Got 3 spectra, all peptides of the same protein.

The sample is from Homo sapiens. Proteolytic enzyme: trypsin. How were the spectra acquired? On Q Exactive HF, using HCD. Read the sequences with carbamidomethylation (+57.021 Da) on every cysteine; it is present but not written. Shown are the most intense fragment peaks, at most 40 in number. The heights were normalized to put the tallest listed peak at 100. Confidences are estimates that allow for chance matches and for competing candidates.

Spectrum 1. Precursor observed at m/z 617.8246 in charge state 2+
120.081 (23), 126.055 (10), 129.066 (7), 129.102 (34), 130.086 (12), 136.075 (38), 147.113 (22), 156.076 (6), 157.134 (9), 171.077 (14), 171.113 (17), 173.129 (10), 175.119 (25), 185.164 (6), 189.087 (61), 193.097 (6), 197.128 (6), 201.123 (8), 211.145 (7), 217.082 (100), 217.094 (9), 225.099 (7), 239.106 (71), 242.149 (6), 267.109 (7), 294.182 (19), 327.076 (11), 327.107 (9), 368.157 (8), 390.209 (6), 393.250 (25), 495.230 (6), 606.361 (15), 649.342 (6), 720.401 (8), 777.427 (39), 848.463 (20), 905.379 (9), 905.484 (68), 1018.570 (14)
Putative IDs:
#1 SELGAGNGGVVFK: 99%
Peak annotations:
120.081 23 imm F
126.055 10 none
129.066 7 int GA
129.102 34 y1-H2O
130.086 12 y1-NH3
136.075 38 none
147.113 22 y1
156.076 6 none
157.134 9 none
171.077 14 none
171.113 17 int LG
173.129 10 none
175.119 25 none
185.164 6 none
189.087 61 a2
193.097 6 none
197.128 6 none
201.123 8 none
211.145 7 none
217.082 100 b2
217.094 9 none
225.099 7 none
239.106 71 none
242.149 6 int LGA
267.109 7 none
294.182 19 y2
327.076 11 none
327.107 9 none
368.157 8 none
390.209 6 none
393.250 25 y3
495.230 6 none
606.361 15 y6
649.342 6 none
720.401 8 y7
777.427 39 y8
848.463 20 y9
905.379 9 none
905.484 68 y10
1018.570 14 y11

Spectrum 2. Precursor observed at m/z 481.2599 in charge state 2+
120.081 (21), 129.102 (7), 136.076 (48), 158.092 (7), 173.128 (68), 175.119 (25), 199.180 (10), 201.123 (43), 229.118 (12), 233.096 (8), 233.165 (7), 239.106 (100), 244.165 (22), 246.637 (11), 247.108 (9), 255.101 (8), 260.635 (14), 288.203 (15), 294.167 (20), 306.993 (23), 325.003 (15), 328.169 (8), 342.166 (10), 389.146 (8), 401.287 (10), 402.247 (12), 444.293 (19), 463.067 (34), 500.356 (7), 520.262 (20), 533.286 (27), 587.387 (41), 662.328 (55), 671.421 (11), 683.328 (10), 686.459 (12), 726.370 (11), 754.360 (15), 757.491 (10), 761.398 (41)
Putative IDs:
#1 SLVEMAVGR: 99%
Peak annotations:
120.081 21 none
129.102 7 none
136.076 48 none
158.092 7 y1-NH3
173.128 68 a2
175.119 25 y1
199.180 10 none
201.123 43 b2
229.118 12 none
233.096 8 none
233.165 7 none
239.106 100 none
244.165 22 none
246.637 11 none
247.108 9 none
255.101 8 none
260.635 14 none
288.203 15 none
294.167 20 none
306.993 23 none
325.003 15 none
328.169 8 none
342.166 10 none
389.146 8 none
401.287 10 none
402.247 12 y4
444.293 19 none
463.067 34 none
500.356 7 none
520.262 20 none
533.286 27 y5
587.387 41 none
662.328 55 y6
671.421 11 none
683.328 10 none
686.459 12 none
726.370 11 none
754.360 15 none
757.491 10 none
761.398 41 y7

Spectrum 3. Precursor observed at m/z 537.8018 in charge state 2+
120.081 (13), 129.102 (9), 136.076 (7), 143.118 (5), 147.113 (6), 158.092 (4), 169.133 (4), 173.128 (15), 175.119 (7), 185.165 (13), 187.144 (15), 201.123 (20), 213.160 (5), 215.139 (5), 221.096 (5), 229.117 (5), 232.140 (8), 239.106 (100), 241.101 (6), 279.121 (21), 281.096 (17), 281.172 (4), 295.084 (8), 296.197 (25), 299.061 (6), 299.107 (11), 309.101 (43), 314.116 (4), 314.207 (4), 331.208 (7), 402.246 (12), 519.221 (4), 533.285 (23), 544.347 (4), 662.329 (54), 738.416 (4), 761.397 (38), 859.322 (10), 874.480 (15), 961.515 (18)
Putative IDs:
#1 LSLVEMAVGR: 99%
Peak annotations:
120.081 13 none
129.102 9 none
136.076 7 none
143.118 5 none
147.113 6 none
158.092 4 y1-NH3
169.133 4 none
173.128 15 a2
175.119 7 y1
185.165 13 int LV-CO
187.144 15 none
201.123 20 b2
213.160 5 int LV
215.139 5 none
221.096 5 none
229.117 5 int VE
232.140 8 y2
239.106 100 none
241.101 6 none
279.121 21 none
281.096 17 none
281.172 4 none
295.084 8 none
296.197 25 b3-H2O
299.061 6 none
299.107 11 none
309.101 43 none
314.116 4 none
314.207 4 b3
331.208 7 y3
402.246 12 y4
519.221 4 none
533.285 23 y5
544.347 4 none
662.329 54 y6
738.416 4 none
761.397 38 y7
859.322 10 none
874.480 15 y8
961.515 18 y9

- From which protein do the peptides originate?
  Dual specificity mitogen-activated protein kinase kinase 1 (MAP2K1, Q02750).

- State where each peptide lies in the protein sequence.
  SELGAGNGGVVFK (72-84), LSLVEMAVGR (251-260), SLVEMAVGR (252-260).

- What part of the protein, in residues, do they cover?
  Sequence coverage is 6% (23 of 393 residues).